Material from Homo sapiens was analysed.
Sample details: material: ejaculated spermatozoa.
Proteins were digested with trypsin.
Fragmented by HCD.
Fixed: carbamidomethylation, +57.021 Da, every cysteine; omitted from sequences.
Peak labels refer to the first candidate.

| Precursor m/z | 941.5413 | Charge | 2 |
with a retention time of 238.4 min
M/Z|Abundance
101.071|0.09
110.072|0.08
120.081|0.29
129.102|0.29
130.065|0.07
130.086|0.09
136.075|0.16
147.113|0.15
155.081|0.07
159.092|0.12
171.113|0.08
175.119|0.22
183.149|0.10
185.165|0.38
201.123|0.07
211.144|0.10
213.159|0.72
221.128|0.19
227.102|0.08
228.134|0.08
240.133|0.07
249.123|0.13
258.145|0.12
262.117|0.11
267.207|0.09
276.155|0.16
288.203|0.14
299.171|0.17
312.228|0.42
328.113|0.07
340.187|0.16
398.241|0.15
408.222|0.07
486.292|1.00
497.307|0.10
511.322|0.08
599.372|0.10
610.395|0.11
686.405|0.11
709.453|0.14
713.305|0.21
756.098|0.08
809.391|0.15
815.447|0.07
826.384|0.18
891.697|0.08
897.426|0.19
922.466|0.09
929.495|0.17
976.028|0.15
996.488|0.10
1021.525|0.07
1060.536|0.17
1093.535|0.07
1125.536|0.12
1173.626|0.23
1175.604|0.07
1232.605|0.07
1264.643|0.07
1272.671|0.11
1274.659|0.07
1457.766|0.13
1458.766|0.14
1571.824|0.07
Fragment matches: immonium Q 101.071, y(1)-H2O 129.102, y(1)-NH3 130.086, y(1) 147.113, int. LG 171.113, int. LP-CO 183.149, a(2) 185.165, int. SL 201.123, int. LP 211.144, b(2) 213.159, int. QV 228.134, y(2)-H2O 258.145, y(2) 276.155, int. LGQ 299.171, b(3) 312.228, int. PIE 340.187, int. VLGQ 398.241, y(4) 486.292, y(5) 599.372, b(6) 610.395, y(6) 686.405, b(7) 709.453, y(7) 815.447, y(8) 929.495, y(9) 1060.536, y(10) 1173.626, y(11) 1272.671, y(13) 1457.766, y(13) isotope 1458.766
Candidate sequences:
1) IVVLGQVLMNESLPIEK - firm, 99%
Modifications: none
Formula: C85H148N20O25S
Calculated monoisotopic mass: 1881.0645 Da
Precursor error: +1.9 ppm
From protein: Armadillo-like helical domain-containing protein 2 (ARMH2, H3BNL8)
Location: 58-74
Measured neutral mass: 1881.068 Da
Residues the ladder does not order: I1-V2, G5-Q6, P14-I15